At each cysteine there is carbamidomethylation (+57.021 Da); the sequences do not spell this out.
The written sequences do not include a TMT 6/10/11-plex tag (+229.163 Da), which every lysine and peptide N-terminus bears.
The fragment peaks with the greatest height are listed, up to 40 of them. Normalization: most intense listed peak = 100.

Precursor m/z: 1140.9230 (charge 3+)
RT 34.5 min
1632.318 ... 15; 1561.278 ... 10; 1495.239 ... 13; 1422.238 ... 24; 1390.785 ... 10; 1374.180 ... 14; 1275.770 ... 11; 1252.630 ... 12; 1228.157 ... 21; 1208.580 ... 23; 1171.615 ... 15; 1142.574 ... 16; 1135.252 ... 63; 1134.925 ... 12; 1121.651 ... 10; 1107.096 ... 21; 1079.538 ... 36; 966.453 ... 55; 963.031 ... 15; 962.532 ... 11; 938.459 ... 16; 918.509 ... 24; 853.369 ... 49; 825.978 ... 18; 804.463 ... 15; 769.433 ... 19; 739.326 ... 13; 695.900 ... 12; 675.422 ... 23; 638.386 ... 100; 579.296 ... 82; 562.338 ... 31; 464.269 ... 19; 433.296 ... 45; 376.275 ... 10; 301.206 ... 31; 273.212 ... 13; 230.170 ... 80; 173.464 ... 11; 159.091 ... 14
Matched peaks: y1 +K (376.28) | y2 +G (433.30) | y3 +E (562.34) | y4 +I (675.42) | y5 +E (804.46) | y6 +N (918.51) | y7 +K (1275.77) | y7++ (638.39) | y8 +D (1390.79) | y8++ (695.90) | y9++ +F (769.43) | y10++ +L (825.98) | y12++ +SW (962.53) | y15++ +STT (1107.10) | y16++ +E (1171.62) | y17++ +I (1228.16) | b1 +A (301.21) | b2 +Y (464.27) | b3 +D (579.30) | b4 +C (739.33) | b5 +N (853.37) | b6 +I (966.45) | b7 +I (1079.54) | b8 +E (1208.58) | a1 (273.21) | a6 (938.46) | precursor-H2O+++ (1134.93) | precursor-NH3+++ (1135.25) | imm. W (159.09) | intact tag (230.17) | y12++ isotope (963.03)
Candidate sequences: {"AYDCNIIESTTSWLFDKNEIEGK": "99%"}
Mods: only the fixed ones | Error: -1.6 ppm | Share of listed intensity explained: 88% | Bond coverage: 19 of 22 | Protein's organism: Chaetomium thermophilum

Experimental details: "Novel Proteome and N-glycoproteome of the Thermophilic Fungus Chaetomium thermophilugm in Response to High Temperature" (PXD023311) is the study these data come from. Source species: Thermochaetoides thermophila. Protease used: trypsin. Spectra were acquired by HCD fragmentation; the instrument was Q Exactive Plus.